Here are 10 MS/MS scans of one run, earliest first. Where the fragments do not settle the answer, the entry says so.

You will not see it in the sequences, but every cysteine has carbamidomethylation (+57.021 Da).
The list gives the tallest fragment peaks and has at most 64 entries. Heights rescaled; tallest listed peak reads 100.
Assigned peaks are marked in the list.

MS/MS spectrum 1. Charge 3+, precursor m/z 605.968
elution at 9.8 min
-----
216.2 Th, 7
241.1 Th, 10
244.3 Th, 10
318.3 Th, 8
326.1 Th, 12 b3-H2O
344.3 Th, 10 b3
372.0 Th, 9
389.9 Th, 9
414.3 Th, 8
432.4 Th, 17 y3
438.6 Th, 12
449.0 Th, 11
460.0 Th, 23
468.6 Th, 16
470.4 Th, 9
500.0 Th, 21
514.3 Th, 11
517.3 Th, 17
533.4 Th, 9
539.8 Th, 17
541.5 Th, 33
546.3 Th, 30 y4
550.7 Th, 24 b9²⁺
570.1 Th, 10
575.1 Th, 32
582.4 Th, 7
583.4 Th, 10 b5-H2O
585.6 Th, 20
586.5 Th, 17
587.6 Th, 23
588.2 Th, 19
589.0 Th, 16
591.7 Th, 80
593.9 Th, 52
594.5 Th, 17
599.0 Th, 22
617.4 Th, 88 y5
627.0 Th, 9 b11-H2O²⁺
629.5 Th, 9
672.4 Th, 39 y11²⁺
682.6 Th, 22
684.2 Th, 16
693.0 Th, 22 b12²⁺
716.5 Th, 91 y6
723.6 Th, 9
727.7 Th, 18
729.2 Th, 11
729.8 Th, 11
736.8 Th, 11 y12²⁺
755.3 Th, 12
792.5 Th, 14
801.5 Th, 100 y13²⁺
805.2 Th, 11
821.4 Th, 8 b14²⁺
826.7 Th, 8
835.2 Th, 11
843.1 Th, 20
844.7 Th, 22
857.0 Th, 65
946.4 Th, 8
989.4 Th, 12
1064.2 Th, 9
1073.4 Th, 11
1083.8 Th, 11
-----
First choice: LTEEQKQNEVANQER
Confidence: confident, 99%
Alternatives: none close
Monoisotopic mass: 1814.8759 Da; Source protein: Chromosome partition protein Smc (smc, A0A136WD93)

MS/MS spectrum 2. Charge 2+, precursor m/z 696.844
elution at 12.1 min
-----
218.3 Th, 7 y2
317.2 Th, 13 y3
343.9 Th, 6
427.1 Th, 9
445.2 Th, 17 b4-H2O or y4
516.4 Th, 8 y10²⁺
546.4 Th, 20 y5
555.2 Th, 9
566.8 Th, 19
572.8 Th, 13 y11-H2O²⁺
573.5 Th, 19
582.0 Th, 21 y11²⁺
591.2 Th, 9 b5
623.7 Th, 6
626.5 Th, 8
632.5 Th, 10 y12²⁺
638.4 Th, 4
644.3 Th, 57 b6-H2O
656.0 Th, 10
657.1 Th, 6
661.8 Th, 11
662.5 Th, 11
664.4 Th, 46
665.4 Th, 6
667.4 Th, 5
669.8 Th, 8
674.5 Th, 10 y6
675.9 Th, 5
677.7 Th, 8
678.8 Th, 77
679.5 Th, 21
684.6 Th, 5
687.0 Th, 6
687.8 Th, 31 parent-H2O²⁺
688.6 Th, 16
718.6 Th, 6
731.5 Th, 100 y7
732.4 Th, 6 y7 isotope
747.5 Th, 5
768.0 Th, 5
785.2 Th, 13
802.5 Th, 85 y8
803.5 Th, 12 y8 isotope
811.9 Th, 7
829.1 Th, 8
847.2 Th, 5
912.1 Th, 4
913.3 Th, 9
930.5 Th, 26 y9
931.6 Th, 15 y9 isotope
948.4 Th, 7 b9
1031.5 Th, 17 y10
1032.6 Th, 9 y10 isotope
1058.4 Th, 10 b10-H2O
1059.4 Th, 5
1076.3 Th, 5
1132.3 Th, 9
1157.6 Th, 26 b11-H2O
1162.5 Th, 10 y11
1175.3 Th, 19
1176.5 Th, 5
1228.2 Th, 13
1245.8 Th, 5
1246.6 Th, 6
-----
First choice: ETMTQAGQTQVAK
Confidence: confident, 99%
Alternatives: none close
Monoisotopic mass: 1391.6715 Da

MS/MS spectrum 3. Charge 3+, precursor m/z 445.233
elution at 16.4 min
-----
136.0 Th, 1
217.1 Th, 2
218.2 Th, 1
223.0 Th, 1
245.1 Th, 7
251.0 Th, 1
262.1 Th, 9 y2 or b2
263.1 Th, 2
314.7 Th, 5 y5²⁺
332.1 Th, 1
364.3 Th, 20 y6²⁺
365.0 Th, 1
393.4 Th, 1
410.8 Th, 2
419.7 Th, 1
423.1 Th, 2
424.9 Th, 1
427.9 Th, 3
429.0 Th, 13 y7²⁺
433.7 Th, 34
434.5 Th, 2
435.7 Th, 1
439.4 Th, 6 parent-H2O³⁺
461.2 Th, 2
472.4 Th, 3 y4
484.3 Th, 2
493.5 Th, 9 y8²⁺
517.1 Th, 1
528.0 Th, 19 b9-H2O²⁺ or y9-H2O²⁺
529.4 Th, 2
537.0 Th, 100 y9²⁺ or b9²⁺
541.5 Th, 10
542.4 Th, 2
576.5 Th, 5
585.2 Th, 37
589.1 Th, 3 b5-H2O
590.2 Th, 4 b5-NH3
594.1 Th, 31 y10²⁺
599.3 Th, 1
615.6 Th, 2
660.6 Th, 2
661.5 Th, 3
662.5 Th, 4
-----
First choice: FNSEEVRPISR
Confidence: confident, 99%
Alternatives: none close
Monoisotopic mass: 1332.6786 Da; Source protein: DNA gyrase subunit A (gyrA, A0ABY6HED1)

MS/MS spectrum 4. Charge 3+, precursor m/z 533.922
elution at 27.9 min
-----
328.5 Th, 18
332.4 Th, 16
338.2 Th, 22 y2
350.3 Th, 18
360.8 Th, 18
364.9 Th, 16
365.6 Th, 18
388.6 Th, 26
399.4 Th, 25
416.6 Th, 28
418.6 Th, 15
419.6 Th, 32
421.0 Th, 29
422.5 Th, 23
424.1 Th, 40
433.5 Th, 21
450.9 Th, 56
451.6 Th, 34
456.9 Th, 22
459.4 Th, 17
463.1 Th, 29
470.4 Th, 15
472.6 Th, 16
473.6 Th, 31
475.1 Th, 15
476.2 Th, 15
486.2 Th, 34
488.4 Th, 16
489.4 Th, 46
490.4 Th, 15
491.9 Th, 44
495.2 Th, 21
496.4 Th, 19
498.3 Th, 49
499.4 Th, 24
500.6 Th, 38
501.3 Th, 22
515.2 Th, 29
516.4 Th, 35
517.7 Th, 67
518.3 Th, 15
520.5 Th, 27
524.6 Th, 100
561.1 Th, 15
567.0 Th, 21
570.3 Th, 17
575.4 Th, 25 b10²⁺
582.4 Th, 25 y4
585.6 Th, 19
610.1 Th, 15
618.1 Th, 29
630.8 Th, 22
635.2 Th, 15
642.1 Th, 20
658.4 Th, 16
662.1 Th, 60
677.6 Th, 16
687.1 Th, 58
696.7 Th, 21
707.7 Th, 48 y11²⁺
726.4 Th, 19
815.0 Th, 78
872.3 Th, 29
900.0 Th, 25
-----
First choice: ADDKITENMMLYR
Confidence: probable, 90%
Alternatives: none close
Monoisotopic mass: 1598.7433 Da; Source protein: DNA-directed RNA polymerase subunit beta' (rpoC, A0A5D0WIR9)

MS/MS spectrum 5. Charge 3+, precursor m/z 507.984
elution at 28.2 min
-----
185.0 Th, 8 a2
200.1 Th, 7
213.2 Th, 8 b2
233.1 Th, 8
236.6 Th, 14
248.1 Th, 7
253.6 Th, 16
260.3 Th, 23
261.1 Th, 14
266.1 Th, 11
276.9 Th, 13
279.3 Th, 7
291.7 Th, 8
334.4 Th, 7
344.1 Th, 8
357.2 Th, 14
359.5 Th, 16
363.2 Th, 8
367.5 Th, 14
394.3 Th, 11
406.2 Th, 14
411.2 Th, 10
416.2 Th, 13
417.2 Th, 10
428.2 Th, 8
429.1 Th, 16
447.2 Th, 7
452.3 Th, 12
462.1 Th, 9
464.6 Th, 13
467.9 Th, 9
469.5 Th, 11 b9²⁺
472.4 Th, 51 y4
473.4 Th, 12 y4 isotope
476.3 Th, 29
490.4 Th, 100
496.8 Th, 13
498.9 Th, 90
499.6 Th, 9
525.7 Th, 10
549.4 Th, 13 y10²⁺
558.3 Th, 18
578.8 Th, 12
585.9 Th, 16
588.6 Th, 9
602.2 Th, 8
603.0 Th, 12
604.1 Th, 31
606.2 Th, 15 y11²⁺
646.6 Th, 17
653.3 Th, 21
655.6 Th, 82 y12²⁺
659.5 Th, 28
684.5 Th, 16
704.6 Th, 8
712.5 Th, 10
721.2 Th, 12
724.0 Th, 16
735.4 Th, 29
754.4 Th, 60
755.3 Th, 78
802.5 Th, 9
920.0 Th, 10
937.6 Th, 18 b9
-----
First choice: VLVLKPDATLPVTR
Confidence: confident, 99%
Alternatives: none close
Monoisotopic mass: 1520.9290 Da; Source protein: ATP phosphoribosyltransferase regulatory subunit (hisZ, A0A1F2PH51)

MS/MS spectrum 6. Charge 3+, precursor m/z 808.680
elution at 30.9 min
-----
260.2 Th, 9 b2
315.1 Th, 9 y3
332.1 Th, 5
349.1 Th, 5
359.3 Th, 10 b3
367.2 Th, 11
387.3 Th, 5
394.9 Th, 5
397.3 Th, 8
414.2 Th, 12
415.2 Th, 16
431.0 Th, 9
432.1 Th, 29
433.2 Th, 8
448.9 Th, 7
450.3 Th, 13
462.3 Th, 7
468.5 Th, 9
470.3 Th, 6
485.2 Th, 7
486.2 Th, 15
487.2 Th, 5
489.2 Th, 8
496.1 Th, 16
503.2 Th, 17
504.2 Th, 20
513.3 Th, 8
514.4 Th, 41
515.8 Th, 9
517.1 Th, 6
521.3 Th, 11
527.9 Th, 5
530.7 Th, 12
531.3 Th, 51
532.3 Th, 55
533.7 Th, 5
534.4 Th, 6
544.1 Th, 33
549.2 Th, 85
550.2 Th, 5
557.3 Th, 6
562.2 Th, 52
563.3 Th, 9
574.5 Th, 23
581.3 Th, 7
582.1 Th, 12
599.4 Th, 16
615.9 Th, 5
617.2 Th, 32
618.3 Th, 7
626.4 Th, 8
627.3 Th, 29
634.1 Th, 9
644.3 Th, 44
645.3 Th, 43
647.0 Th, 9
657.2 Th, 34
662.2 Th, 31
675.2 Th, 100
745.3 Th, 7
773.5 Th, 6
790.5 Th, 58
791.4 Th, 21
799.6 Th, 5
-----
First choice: MQVSPLDCMGCGSCAVVCPAPK
Confidence: possible, 60%
Alternatives: none close

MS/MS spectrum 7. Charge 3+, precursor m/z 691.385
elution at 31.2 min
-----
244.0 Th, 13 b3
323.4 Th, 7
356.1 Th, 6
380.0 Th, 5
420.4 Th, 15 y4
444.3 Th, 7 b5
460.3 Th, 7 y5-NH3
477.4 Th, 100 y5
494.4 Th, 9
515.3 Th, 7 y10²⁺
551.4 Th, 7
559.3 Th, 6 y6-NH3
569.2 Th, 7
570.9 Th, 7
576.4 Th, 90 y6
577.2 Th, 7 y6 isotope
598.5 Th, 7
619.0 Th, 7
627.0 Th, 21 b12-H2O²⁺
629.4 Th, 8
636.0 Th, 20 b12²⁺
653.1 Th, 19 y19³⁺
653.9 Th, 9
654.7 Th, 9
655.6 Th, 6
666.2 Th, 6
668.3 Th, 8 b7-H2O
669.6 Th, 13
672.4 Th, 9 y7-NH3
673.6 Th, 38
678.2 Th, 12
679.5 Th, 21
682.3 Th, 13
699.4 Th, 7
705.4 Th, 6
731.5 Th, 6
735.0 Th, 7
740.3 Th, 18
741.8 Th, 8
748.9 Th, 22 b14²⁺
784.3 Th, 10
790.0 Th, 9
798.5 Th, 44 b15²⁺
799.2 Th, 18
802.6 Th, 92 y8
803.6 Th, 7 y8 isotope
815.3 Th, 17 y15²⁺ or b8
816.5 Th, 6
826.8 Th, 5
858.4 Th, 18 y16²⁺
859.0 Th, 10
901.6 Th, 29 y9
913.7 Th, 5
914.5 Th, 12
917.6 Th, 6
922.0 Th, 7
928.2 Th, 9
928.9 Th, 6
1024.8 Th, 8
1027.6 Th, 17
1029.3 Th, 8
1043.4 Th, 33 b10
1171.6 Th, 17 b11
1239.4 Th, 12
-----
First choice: DAGLSKNELDKVILVGGSTR
Confidence: confident, 99%
Alternatives: none close
Monoisotopic mass: 2071.1273 Da

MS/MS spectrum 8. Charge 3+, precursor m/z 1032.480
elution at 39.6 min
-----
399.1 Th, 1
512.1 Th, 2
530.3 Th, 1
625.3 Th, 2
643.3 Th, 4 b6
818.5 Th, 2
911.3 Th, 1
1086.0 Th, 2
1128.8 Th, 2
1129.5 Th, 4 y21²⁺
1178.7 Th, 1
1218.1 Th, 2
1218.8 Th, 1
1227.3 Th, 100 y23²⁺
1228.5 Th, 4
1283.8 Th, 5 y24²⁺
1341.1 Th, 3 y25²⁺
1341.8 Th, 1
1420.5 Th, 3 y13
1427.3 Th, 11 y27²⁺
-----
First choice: LEGDDIPVSTFTGVEDGTFMSGSSAYEKR
Confidence: probable, 90%
Alternatives: none close
Monoisotopic mass: 3094.4077 Da; Source protein: Pyruvate:ferredoxin oxidoreductase (nifJ, A0A1F2PLS7)

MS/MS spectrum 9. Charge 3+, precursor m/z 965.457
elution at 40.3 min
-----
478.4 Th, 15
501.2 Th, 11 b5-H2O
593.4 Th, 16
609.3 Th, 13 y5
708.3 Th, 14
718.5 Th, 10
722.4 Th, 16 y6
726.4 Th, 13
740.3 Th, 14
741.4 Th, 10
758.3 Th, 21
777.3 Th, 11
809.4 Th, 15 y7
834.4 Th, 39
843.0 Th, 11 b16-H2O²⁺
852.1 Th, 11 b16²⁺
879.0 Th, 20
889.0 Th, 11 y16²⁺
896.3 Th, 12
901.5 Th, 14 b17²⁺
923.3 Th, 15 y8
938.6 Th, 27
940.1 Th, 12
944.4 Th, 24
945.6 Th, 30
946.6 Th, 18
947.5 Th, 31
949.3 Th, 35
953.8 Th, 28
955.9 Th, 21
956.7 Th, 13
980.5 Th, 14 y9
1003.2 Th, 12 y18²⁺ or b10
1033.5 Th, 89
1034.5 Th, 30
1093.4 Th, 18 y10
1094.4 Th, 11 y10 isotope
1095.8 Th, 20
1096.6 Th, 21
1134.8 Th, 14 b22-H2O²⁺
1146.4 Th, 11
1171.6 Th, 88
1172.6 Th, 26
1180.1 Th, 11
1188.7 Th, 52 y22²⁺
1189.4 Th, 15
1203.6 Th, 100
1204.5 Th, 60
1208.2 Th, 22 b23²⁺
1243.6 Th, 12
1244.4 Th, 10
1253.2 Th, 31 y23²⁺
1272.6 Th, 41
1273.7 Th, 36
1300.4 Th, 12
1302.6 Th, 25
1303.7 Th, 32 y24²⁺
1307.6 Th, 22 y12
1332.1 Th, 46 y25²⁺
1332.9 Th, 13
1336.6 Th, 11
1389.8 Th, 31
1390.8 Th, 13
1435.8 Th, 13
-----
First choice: CAGTEGQGEIDLDKIDVLGNSIESVM[Oxidation]K
Confidence: probable, 90%
Alternatives: none close
Monoisotopic mass: 2893.3685 Da

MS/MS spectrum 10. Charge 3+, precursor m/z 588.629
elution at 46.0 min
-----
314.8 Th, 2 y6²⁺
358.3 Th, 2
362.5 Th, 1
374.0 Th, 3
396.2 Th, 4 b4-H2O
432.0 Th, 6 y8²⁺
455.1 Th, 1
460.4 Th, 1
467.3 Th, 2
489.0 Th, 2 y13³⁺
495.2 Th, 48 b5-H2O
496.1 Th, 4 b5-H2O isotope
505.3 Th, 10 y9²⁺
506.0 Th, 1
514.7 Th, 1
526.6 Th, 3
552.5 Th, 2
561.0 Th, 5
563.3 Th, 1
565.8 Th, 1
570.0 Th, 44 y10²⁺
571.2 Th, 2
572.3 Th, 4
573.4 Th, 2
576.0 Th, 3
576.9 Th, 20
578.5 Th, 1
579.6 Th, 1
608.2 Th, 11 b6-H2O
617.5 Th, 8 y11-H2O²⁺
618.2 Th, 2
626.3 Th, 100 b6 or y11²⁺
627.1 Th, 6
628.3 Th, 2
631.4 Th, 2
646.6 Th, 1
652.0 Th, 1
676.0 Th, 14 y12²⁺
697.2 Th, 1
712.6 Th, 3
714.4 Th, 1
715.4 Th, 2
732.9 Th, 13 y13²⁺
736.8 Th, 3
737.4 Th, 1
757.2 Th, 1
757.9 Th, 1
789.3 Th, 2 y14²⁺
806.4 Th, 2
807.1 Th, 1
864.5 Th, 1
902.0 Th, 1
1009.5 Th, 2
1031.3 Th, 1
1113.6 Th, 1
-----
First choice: EGLNVLEFFSSTHGAR
Confidence: confident, 99%
Alternatives: none close
Monoisotopic mass: 1762.8638 Da; Source protein: DNA-directed RNA polymerase subunit beta' (rpoC, A0A5D0WIR9)

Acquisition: Organisms in this study: Acetobacterium wieringae and Anaerotignum neopropionicum DSM 3847. Recorded for this sample: strain: Acetobacterium wieringae strain JM + Anaerotignum neopropionicum DSM 3847; material: cell pellet; treatment: carbon monoxide with 20 mM acetate; medium: basal medium with 1 mM formate, 0.1 g/L yeast extract, 20 mM acetate, CO/N2/CO2 (50:30:20) headspace; time: day 4; extract: SDS lysate, in-gel trypsin digest; fraction: gel slice 1. The proteins underwent trypsin digestion. Mass spectrometer LTQ Orbitrap, fragmentation CID. Fragment masses are of low resolution, good to about 0.5 m/z.